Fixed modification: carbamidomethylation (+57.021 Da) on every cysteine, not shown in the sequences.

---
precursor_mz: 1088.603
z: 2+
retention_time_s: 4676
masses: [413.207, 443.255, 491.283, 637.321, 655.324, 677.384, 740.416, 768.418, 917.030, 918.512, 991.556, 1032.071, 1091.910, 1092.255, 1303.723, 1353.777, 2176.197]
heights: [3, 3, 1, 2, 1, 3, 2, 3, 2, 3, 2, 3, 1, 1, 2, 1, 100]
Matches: {"LTEIESLSVTLLAESVKSEK": "90%"}
Formula: C95H166N22O35
Share of listed intensity explained: 86%
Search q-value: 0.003
Taxon: Flavobacterium johnsoniae
Identified fragments: y4 at 491.283 | b6-H2O at 655.324 | y6 at 677.384 | b7-H2O at 768.418 | y17²⁺ at 917.030 | y19²⁺ at 1032.071 | y12 at 1303.723 | prec at 2176.197

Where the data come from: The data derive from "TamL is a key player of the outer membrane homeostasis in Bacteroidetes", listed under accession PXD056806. Sample species: Flavobacterium johnsoniae. Recorded for this sample: medium: CYE medium. The peptides come from proteins digested with trypsin. Acquired on timsTOF Pro.